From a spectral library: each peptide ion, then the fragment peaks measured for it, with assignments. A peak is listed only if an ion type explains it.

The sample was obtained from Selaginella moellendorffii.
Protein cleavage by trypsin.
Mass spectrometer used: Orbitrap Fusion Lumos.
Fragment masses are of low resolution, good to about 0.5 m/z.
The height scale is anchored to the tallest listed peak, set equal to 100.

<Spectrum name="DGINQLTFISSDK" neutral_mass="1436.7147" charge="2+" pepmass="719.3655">
<mz_values>349.3 436.3 437.2 511.4 528.4 549.4 577.1 624.5 641.6 696.5 697.5 710.7 797.6 798.7 871.6 889.6 910.7 911.8 984.8 985.7 986.7 1002.8 1003.7 1038.7 1039.8 1089.8 1152.8 1153.8</mz_values>
<intensity_values>11 53 11 11 15 25 27 16 32 51 16 74 100 36 13 15 75 27 19 23 8 47 20 39 18 15 84 40</intensity_values>
<annotation>"y3" "y4" "y4 isotope" "b5-NH3" "b5" "y5" "y10++" "b6-NH3" "b6" "y6" "y6 isotope" "parent-H2O++" "y7" "y7 isotope" "b8-H2O" "b8" "y8" "y8 isotope" "b9-H2O" "b9-NH3" "b9-NH3 isotope" "b9" "b9 isotope" "y9" "y9 isotope" "b10" "y10" "y10 isotope"</annotation>
</Spectrum>
Match probability: 0.99

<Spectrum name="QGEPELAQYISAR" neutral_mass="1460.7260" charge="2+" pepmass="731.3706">
<mz_values>298.2 315.2 333.3 446.4 524.4 541.4 574.6 609.5 610.4 637.5 654.5 708.6 709.5 719.6 722.7 737.6 738.6 808.6 809.6 853.5 921.8 922.7 999.6 1000.7 1016.6 1112.7 1113.8 1147.8 1148.8</mz_values>
<intensity_values>3 6 7 5 6 1 27 12 3 7 3 8 2 2 100 8 2 21 6 3 10 4 7 3 2 4 1 51 23</intensity_values>
<annotation>"b3-NH3" "b3" "y3" "y4" "b5-NH3" "b5" "y10++" "y5" "y5 isotope" "b6-NH3" "b6" "b7-NH3" "b7-NH3 isotope" "y6-H2O" "parent-H2O++" "y6" "y6 isotope" "y7" "y7 isotope" "b8" "y8" "y8 isotope" "b9-NH3" "b9-NH3 isotope" "b9" "b10-NH3" "b10-NH3 isotope" "y10" "y10 isotope"</annotation>
</Spectrum>
Match probability: 0.99

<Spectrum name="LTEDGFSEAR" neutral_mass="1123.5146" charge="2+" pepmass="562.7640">
<mz_values>215.3 326.3 459.4 462.4 506.4 553.7 609.5 645.4 666.5 781.5 782.7 861.6 910.6 911.6</mz_values>
<intensity_values>3 4 5 12 10 100 3 3 13 15 5 4 26 12</intensity_values>
<annotation>"b2" "b3-H2O" "b4" "y4" "y9++" "parent-H2O++" "y5" "b6-H2O" "y6" "y7" "y7 isotope" "b8-H2O" "y8" "y8 isotope"</annotation>
</Spectrum>
Match probability: 0.99

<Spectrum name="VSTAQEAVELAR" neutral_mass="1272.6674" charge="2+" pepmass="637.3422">
<mz_values>359.5 488.4 489.4 535.5 544.7 587.6 628.7 658.5 687.6 768.6 786.5 787.7 788.6 915.7 986.7 1028.8 1087.9 1088.9</mz_values>
<intensity_values>11 18 8 49 17 24 100 19 7 7 11 26 13 24 7 7 7 6</intensity_values>
<annotation>"y3 or b4" "y4" "y4 isotope" "y10-H2O++" "y10++" "y5" "parent-H2O++" "y6" "b7" "b8-H2O" "b8" "y7" "y7 isotope" "y8 or b9" "y9" "b10" "y10" "y10 isotope"</annotation>
</Spectrum>
Match probability: 0.99